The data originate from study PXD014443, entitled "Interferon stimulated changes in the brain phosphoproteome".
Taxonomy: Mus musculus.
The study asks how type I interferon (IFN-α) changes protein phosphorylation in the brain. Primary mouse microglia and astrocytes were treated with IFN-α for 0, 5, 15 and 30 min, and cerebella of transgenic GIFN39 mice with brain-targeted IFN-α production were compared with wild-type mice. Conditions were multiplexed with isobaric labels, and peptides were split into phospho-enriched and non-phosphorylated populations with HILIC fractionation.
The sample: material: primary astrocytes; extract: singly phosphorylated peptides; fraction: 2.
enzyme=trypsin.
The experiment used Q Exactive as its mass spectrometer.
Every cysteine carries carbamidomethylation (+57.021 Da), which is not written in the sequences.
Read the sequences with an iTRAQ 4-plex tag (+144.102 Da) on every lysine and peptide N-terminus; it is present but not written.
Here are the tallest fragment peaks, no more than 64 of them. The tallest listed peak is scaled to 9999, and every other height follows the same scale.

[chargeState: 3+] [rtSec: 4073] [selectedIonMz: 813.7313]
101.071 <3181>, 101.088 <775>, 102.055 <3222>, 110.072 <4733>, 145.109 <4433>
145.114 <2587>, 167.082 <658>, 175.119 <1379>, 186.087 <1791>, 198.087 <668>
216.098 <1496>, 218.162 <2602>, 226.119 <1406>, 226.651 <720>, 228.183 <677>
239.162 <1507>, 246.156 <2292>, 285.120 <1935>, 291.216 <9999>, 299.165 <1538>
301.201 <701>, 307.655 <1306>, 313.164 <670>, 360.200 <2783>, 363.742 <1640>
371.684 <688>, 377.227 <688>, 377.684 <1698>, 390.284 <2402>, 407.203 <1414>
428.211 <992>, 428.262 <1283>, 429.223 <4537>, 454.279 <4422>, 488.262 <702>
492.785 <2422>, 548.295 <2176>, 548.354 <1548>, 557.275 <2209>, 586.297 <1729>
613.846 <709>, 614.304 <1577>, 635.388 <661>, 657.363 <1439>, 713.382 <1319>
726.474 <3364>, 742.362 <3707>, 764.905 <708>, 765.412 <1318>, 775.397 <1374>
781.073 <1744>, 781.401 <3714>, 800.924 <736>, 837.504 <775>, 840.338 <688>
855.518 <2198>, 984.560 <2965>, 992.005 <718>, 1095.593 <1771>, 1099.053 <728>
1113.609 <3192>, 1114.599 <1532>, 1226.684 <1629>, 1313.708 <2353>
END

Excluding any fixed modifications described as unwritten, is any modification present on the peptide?
Yes. What should be reported: phosphorylation on S3.

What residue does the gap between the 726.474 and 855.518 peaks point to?
The gap is 129.044, which matches glutamate (E), residue mass 129.043.

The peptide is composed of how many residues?
17 residues in total.

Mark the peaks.
imm. Q = 101.071 | imm. E = 102.055 | intact tag = 145.109 | internal QG = 186.087 | internal SQ-H2O = 198.087 | internal SQ = 216.098 | a1 = 218.162 | b1 = 246.156 | y1 = 291.216 | b2 = 360.200 | y3++ = 363.742 | y4++ = 428.262 | b3-H3PO4 = 429.223 | y2 = 454.279 | y5++ = 492.785 | y6-H2O++ = 548.295 | b4-H3PO4 = 557.275 | y7++ = 613.846 | b5-H3PO4 = 614.304 | y8++ = 657.363 | y3 = 726.474 | b6-H3PO4 = 742.362 | y10++ = 764.905 | p-H3PO4+++ = 781.073 | p-H3PO4+++ M+1 = 781.401 | y4-H2O = 837.504 | b6 = 840.338 | y4 = 855.518 | y5 = 984.560 | y6-H2O = 1095.593 | y6 = 1113.609 | y7 = 1226.684 | y8 = 1313.708

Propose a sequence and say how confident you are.
TNS[Phospho]QGQASQSLEEEKYK
Certainty: 99%
Alternatives: none close